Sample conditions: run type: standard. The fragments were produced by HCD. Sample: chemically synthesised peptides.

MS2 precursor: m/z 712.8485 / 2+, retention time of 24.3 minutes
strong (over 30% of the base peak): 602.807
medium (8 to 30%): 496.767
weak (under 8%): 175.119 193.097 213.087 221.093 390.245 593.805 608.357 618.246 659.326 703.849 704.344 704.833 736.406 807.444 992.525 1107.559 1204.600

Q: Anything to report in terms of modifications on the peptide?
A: No, none to report.

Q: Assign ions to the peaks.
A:
m/z 175.119: y1
m/z 390.245: y3
m/z 608.357: y5
m/z 736.406: y6
m/z 807.444: y7
m/z 992.525: y10
m/z 496.767: y10^2+
m/z 1107.559: y11
m/z 1204.600: y12
m/z 602.807: y12^2+
m/z 221.093: b2
m/z 618.246: b7
m/z 593.805: y12-H2O^2+
m/z 193.097: a2
m/z 703.849: parent-H2O^2+
m/z 704.344: parent-NH3^2+
m/z 213.087: PD internal

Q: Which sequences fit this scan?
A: {"GYPDGGAAQAFSKR": "99%"}

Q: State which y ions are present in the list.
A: y1, y3, y5, y6, y7, y10, y11 and y12.

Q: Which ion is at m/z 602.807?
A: m/z 602.807 is labelled y12^2+, which refers to the last 12 residues (PDGGAAQAFSKR), charge 2+.